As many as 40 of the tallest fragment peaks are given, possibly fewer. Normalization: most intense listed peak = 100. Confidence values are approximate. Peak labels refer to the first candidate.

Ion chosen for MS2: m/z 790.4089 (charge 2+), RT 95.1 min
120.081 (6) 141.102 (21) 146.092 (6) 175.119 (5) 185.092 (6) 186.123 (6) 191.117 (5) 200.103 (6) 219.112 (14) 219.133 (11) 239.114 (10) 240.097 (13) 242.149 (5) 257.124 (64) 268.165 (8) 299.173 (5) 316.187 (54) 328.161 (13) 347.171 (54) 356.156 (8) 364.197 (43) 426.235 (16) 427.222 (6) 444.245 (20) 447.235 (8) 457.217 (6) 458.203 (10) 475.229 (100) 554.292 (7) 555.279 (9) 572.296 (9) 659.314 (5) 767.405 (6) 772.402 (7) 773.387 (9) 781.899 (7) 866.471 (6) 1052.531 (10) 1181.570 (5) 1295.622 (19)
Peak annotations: 175.119 -> y1, 767.405 -> y7, 866.471 -> y8, 1052.531 -> y10, 1181.570 -> y11, 1295.622 -> y12, 268.165 -> b2-NH3, 781.899 -> prec-NH3++, 120.081 -> imm(F)
Putative IDs:
- K[+57.0215]VNEGEVFSGSITR | 35%
- [+57.0215]-KVNEGEVFSGSITR | 5%
The peaks do not settle the modification site.
Observed mass: 1578.803 Da

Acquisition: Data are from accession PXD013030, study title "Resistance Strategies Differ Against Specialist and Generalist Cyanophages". Protease used: trypsin. Recorded with HCD fragmentation (instrument: Q Exactive).